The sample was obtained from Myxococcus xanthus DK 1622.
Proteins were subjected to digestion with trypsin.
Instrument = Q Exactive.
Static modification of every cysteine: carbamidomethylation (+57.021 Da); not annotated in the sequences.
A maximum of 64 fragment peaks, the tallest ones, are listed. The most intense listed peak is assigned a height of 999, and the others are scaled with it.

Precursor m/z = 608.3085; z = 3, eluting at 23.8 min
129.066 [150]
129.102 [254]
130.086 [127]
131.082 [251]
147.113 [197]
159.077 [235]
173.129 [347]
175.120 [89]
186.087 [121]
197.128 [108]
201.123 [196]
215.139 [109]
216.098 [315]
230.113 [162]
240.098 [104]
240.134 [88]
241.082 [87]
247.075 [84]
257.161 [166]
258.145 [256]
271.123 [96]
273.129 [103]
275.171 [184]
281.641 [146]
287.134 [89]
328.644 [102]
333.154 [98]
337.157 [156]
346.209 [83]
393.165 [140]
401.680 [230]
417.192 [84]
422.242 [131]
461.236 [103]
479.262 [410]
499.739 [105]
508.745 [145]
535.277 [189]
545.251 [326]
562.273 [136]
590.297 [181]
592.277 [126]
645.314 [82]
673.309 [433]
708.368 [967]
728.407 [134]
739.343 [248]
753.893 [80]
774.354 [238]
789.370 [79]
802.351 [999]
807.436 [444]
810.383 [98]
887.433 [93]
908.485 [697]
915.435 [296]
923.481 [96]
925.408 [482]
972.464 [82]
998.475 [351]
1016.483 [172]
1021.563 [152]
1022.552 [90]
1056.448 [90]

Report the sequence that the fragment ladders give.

Neutral precursor mass: 1821.904 Da, from m/z 608.3085 at charge 3+.

y ladder, starting at 19.018 for water plus a proton, read from the C-terminus:
y1 147.113: +128.095 = K
y2 275.171: +128.058 = Q
y3 422.242: +147.071 = F
y4 479.262: +57.020 = G
y6 708.368: +229.106 = perhaps Q + T (order unknown)
y7 807.436: +99.068 = V
y8 908.485: +101.049 = T
y9 1021.563: +113.078 = L/I
From the last y ion to the whole peptide (MH+): 801.35 = a stretch that the mass alone does not identify

b series, reading in from the N-terminus, initial value a proton (1.007):
b? 417.192: +416.185 = a stretch that the mass alone does not identify
b? 545.251: +128.059 = Q
b? 673.309: +128.058 = Q
b? 802.351: +129.042 = E
b? 915.435: +113.084 = L/I
b? 1016.483: +101.048 = T

Result: <416.185>QQELTV<229.106>GFQK, incomplete where a mass is shown. Read L as L or I.

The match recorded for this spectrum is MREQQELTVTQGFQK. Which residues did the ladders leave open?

- MRE: calculated 416.184, observed 416.185
- TQ: calculated 229.106, observed 229.106
The whole peptide comes to 1821.904 Da, against 1821.904 measured.

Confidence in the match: secure
Peak labels: 129.102 y1-H2O, 130.086 y1-NH3, 147.113 y1, 173.129 internal TV-CO, 186.087 internal QG, 197.128 internal LT-H2O, 201.123 internal TV, 215.139 internal LT, 230.113 internal TQ, 240.134 y4(2+), 257.161 y2-H2O, 258.145 y2-NH3, 271.123 b2-NH3, 273.129 b4(2+), 275.171 y2, 287.134 internal TQG, 328.644 b5-NH3(2+), 333.154 internal QGF, 337.157 b5(2+), 393.165 b6-NH3(2+), 401.680 b6(2+), 417.192 b3, 422.242 y3, 479.262 y4, 499.739 b8-H2O(2+), 508.745 b8(2+), 545.251 b4, 590.297 y5-NH3, 645.314 a5, 673.309 b5, 708.368 y6, 774.354 a6, 802.351 b6, 807.436 y7, 908.485 y8, 915.435 b7, 998.475 b8-H2O, 1016.483 b8, 1021.563 y9